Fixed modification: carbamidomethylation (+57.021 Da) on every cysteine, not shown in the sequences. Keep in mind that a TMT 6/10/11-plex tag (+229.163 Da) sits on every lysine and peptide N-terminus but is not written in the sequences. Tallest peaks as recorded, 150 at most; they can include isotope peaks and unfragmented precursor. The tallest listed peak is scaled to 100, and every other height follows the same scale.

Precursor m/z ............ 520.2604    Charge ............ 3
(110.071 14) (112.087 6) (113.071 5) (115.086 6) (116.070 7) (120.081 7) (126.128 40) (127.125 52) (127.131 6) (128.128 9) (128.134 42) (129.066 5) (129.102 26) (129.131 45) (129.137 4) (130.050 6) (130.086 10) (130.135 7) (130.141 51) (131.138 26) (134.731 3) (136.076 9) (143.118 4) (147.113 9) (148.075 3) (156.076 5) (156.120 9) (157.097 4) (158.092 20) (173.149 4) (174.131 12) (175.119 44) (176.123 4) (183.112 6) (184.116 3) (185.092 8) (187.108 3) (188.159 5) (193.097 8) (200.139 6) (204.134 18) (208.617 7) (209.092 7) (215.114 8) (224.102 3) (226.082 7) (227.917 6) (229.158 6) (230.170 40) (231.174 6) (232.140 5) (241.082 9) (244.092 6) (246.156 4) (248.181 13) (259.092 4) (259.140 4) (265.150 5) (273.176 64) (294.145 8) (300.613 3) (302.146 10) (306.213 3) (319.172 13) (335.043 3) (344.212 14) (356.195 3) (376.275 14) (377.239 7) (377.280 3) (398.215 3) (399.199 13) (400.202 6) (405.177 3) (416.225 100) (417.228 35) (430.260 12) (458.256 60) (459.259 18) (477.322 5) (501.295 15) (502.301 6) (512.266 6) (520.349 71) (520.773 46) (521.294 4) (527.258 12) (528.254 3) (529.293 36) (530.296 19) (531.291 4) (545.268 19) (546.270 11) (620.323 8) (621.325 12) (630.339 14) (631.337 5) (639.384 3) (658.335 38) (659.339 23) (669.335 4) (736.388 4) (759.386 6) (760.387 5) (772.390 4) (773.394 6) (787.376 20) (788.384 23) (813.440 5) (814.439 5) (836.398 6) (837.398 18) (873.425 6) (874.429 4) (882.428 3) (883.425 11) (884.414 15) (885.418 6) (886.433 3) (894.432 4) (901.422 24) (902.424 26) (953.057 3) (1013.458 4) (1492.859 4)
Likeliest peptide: NNAEENLEPSGR, 99%
Formula: C60[13C]4H104N19[15N]O25; Calculated monoisotopic mass: 1557.7586 Da; Precursor mass error: +0.5 ppm; Intensity explained: 64%; Cleavages seen: 11 of 11; Protein's organism: Homo sapiens; Order not shown by the fragments: none
Assignments: 175.12: y1 | 232.14: y2 | 319.17: y3 | 416.23: y4 | 208.62: y4++ | 545.27: y5 | 772.39: y7 | 344.21: b1 | 458.26: b2 | 529.29: b3 | 658.34: b4 | 787.38: b5 | 901.42: b6 | 158.09: y1-NH3 | 215.11: y2-NH3 | 302.15: y3-NH3 | 398.22: y4-H2O | 399.20: y4-NH3 | 527.26: y5-H2O | 884.41: y8-NH3 | 1013.46: y9-NH3 | 512.27: b3-NH3 | 430.26: a2 | 501.30: a3 | 630.34: a4 | 759.39: a5 | 873.43: a6 | 157.10: internal PS-CO | 185.09: internal PS | 226.08: internal EN-H2O | 241.08: internal EE-H2O | 244.09: internal EN | 259.09: internal EE | 112.09: imm. R-NH3 | 230.17: intact tag | 126.13: tag reporter | 127.13: tag reporter | 127.13: tag reporter | 128.13: tag reporter | 128.13: tag reporter | 129.13: tag reporter | 129.14: tag reporter | 130.14: tag reporter | 130.14: tag reporter | 131.14: tag reporter | 176.12: y1 isotope | 231.17: intact tag isotope | 400.20: y4-NH3 isotope | 417.23: y4 isotope | 459.26: b2 isotope | 502.30: a3 isotope | 530.30: b3 isotope | 546.27: y5 isotope | 631.34: a4 isotope | 659.34: b4 isotope | 760.39: a5 isotope | 874.43: a6 isotope | 885.42: y8-NH3 isotope | 902.42: b6 isotope

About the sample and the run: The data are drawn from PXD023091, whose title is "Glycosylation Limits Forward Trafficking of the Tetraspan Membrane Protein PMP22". Sample species: Homo sapiens. The sample: strain: HEK293; material: cell lysate; treatment: anti-myc co-immunoprecipitation (PMP22 bait); extract: anti-myc immunoprecipitate; method: TMT 6-plex, MudPIT LC-MS/MS. Proteins were proteolysed with trypsin. Fragmentation = HCD.